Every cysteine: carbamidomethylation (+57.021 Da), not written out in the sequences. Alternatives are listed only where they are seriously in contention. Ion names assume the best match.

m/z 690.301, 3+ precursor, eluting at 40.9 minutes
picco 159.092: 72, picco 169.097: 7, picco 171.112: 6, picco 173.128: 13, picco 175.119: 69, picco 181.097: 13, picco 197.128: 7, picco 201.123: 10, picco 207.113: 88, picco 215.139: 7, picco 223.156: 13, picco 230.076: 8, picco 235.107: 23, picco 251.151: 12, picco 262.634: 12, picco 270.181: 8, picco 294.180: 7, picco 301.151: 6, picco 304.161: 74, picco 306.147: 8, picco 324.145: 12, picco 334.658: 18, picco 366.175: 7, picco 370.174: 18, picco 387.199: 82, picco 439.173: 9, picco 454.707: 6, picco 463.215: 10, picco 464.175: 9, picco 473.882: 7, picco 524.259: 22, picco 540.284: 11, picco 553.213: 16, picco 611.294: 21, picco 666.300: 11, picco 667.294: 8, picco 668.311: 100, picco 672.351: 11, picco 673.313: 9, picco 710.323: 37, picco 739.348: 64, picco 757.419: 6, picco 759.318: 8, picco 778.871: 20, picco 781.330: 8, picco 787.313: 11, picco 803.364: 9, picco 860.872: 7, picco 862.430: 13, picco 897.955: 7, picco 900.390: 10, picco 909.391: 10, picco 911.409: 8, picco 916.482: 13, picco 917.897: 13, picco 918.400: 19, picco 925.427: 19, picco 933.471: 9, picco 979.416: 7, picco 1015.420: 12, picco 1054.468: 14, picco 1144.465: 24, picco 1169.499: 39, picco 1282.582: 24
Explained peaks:
159.092	W immonium
175.119	y1
207.113	a2
223.156	internal-HI-CO
230.076	internal-ND
235.107	b2
251.151	internal-HI
262.634	y4 2+
306.147	y5 2+
324.145	internal-WH
334.658	y6 2+
366.175	internal-HID
370.174	y7 2+
387.199	y3
439.173	internal-DWH
454.707	y8-NH3 2+
463.215	y8 2+
464.175	b4
524.259	y4
553.213	internal-NDWH
611.294	y5
668.311	y6
710.323	y12 2+
739.348	y7
759.318	a6
787.313	b6
803.364	y13 2+
860.872	y14 2+
900.390	b7
909.391	y15-NH3 2+
917.897	y15 2+
918.400	y15 2+ isotope
925.427	y8
1015.420	b8
1054.468	y9
1144.465	b9
1169.499	y10
1282.582	y11
Peptide matches:
* AYNDWHIDEWAGSHPDR 99%
Modified residues: none
Elemental formula: C92H121N27O29
Calculated monoisotopic mass: 2067.8824 Da
Backbone bonds with an ion: 14 of 16
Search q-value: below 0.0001
Organism: Frankia alni
Order taken from the database: A1-Y2, P15-D16

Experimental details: Sample source (organism): Frankia alni ACN14a. Sample details: strain: ACN14a. Digestion was done with trypsin. The mass spectrometer was Q Exactive.